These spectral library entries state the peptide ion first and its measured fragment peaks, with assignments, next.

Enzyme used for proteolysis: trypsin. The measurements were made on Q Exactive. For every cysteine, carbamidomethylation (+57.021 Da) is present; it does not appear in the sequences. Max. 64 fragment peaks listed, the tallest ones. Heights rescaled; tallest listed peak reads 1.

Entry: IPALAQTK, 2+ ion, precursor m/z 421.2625
101.072;0.12 = imm Q|102.056;0.13|
110.072;0.39|113.071;0.08|
120.081;0.08|127.124;0.07|
129.103;1.00 = y1-H2O|130.087;0.11 = y1-NH3|
136.076;0.25|141.103;0.56|
147.112;0.15 = y1|149.024;0.16|
157.134;0.08|158.093;0.23|
169.098;0.50|173.129;0.15|
175.119;0.35|185.129;0.25|
195.114;0.12|201.124;0.07|
211.144;0.10 = b2|230.149;0.09 = y2-H2O|
248.161;0.30 = y2|265.119;0.10|
282.182;0.16 = b3|284.749;0.07|
295.840;0.07|359.194;0.10 = y3-NH3|
376.222;0.10 = y3|439.863;0.08|
442.985;0.25|447.260;0.17 = y4|
472.330;0.10|560.338;0.54 = y5|
631.377;0.81 = y6|728.424;0.82 = y7|
859.468;0.12
Match probability: 99%